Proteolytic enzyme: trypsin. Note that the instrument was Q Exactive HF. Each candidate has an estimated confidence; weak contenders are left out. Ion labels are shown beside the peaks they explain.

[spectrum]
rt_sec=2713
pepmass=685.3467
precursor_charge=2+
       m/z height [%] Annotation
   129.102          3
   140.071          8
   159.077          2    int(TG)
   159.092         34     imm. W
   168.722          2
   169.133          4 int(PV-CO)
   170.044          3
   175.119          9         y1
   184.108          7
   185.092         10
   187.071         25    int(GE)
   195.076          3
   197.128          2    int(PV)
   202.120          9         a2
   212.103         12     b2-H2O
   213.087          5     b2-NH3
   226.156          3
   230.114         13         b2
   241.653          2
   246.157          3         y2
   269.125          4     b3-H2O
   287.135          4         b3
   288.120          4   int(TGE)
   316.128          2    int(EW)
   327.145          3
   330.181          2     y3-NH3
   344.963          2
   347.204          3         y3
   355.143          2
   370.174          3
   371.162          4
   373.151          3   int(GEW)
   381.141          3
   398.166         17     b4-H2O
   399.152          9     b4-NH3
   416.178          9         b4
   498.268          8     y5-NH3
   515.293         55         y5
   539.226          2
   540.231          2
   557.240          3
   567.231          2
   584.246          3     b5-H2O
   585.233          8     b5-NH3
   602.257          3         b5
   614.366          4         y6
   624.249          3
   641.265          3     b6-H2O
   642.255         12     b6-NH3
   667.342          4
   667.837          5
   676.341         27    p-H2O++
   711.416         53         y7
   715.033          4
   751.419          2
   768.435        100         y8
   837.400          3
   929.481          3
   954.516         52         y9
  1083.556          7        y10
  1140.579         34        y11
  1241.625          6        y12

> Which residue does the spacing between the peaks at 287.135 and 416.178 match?
A residue mass of 129.043, that of glutamate (E), matches the observed gap of 129.043.

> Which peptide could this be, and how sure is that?
QTGEWGPVPATAR
Match confidence: firm, 99%

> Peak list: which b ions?
b2, b3, b4 and b5.

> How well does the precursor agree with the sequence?
A theoretical m/z of 685.3466 puts the error at +0.2 ppm.

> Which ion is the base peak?
The peak at m/z 768.435 is the ion y8, which here means the last 8 residues (GPVPATAR), charge 1+.

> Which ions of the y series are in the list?
y1, y2, y3, y5, y6, y7, y8, y9, y10, y11 and y12.